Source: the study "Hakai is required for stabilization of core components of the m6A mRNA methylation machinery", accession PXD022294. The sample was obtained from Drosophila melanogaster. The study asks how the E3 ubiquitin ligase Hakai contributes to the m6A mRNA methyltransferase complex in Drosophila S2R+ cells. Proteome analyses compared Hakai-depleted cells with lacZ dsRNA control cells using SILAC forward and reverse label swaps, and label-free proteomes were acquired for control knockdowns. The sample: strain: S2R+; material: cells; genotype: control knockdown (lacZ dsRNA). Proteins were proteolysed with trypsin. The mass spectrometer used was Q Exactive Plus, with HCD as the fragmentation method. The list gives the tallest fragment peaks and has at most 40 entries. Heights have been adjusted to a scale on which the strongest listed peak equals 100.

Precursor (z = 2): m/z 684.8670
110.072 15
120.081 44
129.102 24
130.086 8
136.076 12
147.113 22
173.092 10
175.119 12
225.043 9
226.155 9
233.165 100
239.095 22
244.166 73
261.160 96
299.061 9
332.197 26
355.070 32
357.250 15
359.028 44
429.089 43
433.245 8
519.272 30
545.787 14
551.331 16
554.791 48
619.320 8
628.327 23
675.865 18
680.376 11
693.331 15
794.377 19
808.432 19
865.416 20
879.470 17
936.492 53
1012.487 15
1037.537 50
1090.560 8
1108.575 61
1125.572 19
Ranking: {"LFATGAQEGHLPK": "near certain, 99%"}
Elemental formula: C62H97N17O18
Theoretical neutral mass: 1367.7197 Da
Precursor mass error: -0.2 ppm
Explained intensity: 78%
Annotation:
110.072,Imm-H
120.081,Imm-F
129.102,y1-H2O
130.086,y1-NH3
147.113,y1
173.092,int AT
226.155,y2-H2O
233.165,a2
244.166,y2
261.160,b2
332.197,b3
357.250,y3
433.245,b4
519.272,y10^2+
545.787,y11-H2O^2+
551.331,y5
554.791,y11^2+
619.320,y12-H2O^2+
628.327,y12^2+
675.865,p-H2O^2+
680.376,y6
808.432,y7
879.470,y8
936.492,y9
1012.487,b10
1037.537,y10
1090.560,y11-H2O
1108.575,y11
1125.572,b11